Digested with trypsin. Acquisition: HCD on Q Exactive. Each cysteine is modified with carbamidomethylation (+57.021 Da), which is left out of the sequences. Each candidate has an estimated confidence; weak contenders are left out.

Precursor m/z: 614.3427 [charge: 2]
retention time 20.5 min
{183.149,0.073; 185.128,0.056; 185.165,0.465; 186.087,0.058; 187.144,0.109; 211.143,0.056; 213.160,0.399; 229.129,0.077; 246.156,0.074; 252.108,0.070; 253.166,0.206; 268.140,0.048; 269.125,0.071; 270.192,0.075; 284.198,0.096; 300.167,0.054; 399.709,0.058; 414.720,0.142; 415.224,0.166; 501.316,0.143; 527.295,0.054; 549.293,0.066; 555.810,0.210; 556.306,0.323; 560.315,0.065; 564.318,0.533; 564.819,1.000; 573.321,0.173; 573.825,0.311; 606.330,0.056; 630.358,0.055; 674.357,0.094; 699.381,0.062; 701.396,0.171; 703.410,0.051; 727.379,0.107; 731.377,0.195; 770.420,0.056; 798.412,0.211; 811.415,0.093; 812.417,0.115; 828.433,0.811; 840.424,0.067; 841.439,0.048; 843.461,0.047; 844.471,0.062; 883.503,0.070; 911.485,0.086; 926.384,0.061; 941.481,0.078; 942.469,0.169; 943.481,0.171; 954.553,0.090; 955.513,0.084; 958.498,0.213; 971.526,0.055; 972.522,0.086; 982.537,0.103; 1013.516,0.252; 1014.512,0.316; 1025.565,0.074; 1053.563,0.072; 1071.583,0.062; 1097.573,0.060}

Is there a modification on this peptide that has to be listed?
Nope.

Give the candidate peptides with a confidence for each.
LRQEAEALAAR
Posterior probability: 0.99

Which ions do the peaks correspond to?
y(2)-NH3 229.129; y(2) 246.156; b(2)-NH3 253.166; b(2) 270.192; y(3)-NH3 300.167; b(7)++ 399.709; y(5) 501.316; b(4) 527.295; y(10)-NH3++ 549.293; y(6) 630.358; a(6) 699.381; y(7) 701.396; b(6) 727.379; a(7) 770.420; b(7) 798.412; y(9)-NH3 941.481; y(9) 958.498; b(9) 982.537; b(10) 1053.563; y(10)-NH3 1097.573

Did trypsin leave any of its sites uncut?
The missed-cleavage count is 1, with no cut after R2.

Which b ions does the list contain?
b2, b4, b6, b7, b9 and b10.